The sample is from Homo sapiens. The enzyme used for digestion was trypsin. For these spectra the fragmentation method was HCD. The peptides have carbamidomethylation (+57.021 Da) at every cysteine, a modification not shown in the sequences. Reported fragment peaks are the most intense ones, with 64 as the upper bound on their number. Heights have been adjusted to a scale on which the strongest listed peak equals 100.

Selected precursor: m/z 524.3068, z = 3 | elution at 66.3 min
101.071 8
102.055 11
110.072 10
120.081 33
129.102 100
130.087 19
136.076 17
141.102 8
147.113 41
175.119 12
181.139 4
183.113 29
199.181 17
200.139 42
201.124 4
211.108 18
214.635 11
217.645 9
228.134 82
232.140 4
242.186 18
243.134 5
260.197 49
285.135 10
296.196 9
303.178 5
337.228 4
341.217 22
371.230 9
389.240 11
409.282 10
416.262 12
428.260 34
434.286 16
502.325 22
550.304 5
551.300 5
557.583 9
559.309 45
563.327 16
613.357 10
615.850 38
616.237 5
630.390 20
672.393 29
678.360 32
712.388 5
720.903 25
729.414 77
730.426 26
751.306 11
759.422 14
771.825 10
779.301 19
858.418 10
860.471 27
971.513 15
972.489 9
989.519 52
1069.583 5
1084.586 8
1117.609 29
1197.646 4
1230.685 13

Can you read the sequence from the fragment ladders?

The neutral mass calculated from the precursor m/z 524.3068 and charge 3+ is 1569.899 Da.

y ladder from the C-terminus, baseline water + proton = 19.018:
y1 147.113: +128.095 = K
y2 260.197: +113.084 = L/I
y3 389.240: +129.043 = E
y4 502.325: +113.085 = L/I
y6 759.422: +257.097 = possibly A + W, or C(+57.02) + P, or E + Q (order not shown)
y7 860.471: +101.049 = T
y8 989.519: +129.048 = E
y9 1117.609: +128.090 = K
y10 1230.685: +113.076 = L/I
Gap between the last y ion and the whole peptide (MH+): 340.22 = a gap of unknown composition

b series, N-terminal residue first, counted from a proton (1.007):
b2 228.134: +227.127 = possibly A + R, or L/I + N, or Q + V (order not shown)
b3 341.217: +113.083 = L/I
b 1069.583: +728.366 = a gap of unknown composition

Combined: {227.127}LLKET{257.097}LELK. These steps give only the mass of each gap. Any L could be I.

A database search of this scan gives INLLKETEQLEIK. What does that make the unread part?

227.127 Da is IN, whose residues add up to 227.127.
257.097 Da is EQ, whose residues add up to 257.101.
Calculated mass 1569.898 Da; observed 1569.899 Da.

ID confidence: 99%
Assigned peaks:
* 101.071 = imm Q
* 102.055 = imm E
* 129.102 = y1-H2O
* 130.087 = y1-NH3
* 147.113 = y1
* 200.139 = a2
* 211.108 = b2-NH3
* 228.134 = b2
* 242.186 = y2-H2O
* 243.134 = internal-LE
* 260.197 = y2
* 341.217 = b3
* 371.230 = y3-H2O
* 389.240 = y3
* 502.325 = y4
* 550.304 = y9-H2O 2+
* 559.309 = y9 2+
* 613.357 = y5-NH3
* 615.850 = y10 2+
* 672.393 = y11 2+
* 720.903 = y12-NH3 2+
* 729.414 = y12 2+
* 759.422 = y6
* 860.471 = y7
* 971.513 = y8-H2O
* 972.489 = y8-NH3
* 989.519 = y8
* 1069.583 = b9
* 1117.609 = y9
* 1230.685 = y10